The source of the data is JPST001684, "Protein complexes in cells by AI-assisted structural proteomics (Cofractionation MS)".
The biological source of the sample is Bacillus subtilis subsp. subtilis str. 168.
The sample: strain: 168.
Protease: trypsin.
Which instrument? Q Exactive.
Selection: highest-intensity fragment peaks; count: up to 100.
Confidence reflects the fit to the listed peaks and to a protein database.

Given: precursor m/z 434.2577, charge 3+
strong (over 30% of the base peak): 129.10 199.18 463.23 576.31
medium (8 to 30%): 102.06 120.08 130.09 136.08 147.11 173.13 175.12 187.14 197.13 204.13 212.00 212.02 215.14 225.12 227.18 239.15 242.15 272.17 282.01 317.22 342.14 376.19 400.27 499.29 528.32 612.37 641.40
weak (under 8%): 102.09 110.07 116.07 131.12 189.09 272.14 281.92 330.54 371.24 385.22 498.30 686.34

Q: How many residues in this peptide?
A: It contains 11 residues.

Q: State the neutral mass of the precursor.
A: 1299.751 Da, obtained as 3 × (m/z − 1.00728).

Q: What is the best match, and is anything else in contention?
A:
1. LQKEILLSSNR (99%)

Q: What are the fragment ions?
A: imm E at 102.06 | y1 at 175.12 | b2-NH3 at 225.12 | b2 at 242.15 | y2-NH3 at 272.14 | y3 at 376.19 | y4 at 463.23 | b9-NH3^2 at 498.30 | b4 at 499.29 | y5 at 576.31 | b5 at 612.37

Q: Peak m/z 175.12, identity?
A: You are looking at y1 at m/z 175.12, which corresponds to the last residue (R), charge 1+.

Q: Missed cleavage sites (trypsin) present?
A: n = 1; after K3.